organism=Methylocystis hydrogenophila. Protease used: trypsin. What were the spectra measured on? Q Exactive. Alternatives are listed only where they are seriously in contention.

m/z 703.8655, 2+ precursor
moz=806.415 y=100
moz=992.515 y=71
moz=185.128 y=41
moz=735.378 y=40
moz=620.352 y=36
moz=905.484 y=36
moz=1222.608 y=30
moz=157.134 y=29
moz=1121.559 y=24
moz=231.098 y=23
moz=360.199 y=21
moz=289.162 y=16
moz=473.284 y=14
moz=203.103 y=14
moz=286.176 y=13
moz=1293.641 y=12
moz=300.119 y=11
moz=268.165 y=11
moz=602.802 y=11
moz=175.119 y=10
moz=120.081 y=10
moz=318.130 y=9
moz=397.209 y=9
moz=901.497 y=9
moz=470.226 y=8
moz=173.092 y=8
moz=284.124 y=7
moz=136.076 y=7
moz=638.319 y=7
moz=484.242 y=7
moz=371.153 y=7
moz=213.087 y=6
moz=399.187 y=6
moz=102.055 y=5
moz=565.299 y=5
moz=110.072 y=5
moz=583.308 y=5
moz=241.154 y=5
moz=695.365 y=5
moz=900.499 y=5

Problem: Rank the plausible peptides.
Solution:
1. IATESVADFLAGGR	high

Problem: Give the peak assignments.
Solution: 102.055: E immonium; 120.081: F immonium; 157.134: a2; 173.092: internal-AT; 175.119: y1; 185.128: b2; 203.103: internal-TE-28; 213.087: internal-TE-18; 231.098: internal-TE; 268.165: b3-18; 286.176: b3; 289.162: y3; 300.119: internal-TES-18; 318.130: internal-TES; 360.199: y4; 397.209: b4-18; 473.284: y5; 484.242: b5-18; 583.308: b6-18; 602.802: y12-18^2+; 620.352: y6; 638.319: y13-18^2+; 735.378: y7; 806.415: y8; 905.484: y9; 992.515: y10; 1121.559: y11; 1222.608: y12; 1293.641: y13

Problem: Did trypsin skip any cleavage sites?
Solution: No.

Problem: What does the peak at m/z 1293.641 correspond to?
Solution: That's y13 at m/z 1293.641, in other words the last 13 residues (ATESVADFLAGGR), charge 1+.

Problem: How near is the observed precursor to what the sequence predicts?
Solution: Calc. m/z 703.8673, error -2.6 ppm.